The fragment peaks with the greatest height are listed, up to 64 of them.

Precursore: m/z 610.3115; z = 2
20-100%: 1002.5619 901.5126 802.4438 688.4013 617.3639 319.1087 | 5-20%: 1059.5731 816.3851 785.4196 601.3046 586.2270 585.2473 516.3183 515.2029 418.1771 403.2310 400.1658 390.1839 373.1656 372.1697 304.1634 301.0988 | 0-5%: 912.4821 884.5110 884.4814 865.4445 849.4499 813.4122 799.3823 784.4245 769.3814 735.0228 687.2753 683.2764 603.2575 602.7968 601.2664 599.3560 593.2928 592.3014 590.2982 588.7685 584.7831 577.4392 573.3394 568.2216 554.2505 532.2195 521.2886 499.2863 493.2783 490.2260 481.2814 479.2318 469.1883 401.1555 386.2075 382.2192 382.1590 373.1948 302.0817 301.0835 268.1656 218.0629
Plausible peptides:
* C[Carbamidomethyl]GTVNATLVER (confidence 99%)
Modifications: carbamidomethylation on C1 | Chemical formula: C49H86N16O18S | Calculated mass: 1218.6027 Da | Error: +4.7 ppm | Intensity explained: 78%
Peak annotations: y(2) = 304.1634 | y(3) = 403.2310 | y(4) = 516.3183 | y(5) = 617.3639 | y(6) = 688.4013 | y(7) = 802.4438 | y(8) = 901.5126 | y(9) = 1002.5619 | y(10) = 1059.5731 | b(2) = 218.0629 | b(3) = 319.1087 | b(4) = 418.1771 | b(5) = 532.2195 | b(6) = 603.2575 | y(3)-17 = 386.2075 | y(4)-17 = 499.2863 | y(5)-18 = 599.3560 | y(7)-17 = 785.4196 | y(8)-17 = 884.4814 | y(10)-18^2 = 521.2886 | b(3)-18 = 301.0988 | b(4)-18 = 400.1658 | b(6)-18 = 585.2473 | b(6)-17 = 586.2270 | b(7)-17 = 687.2753 | b(8)-18 = 799.3823 | a(4) = 390.1839 | precursor-18^2 = 601.3046

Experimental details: Sampled organism(s): Adineta vaga. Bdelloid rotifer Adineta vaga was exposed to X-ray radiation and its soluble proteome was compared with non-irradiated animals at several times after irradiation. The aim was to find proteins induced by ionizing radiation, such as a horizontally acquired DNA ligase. Recorded for this sample: material: whole animal soluble protein extract. The proteins were cleaved with trypsin. Mass spectrometer used: timsTOF Pro.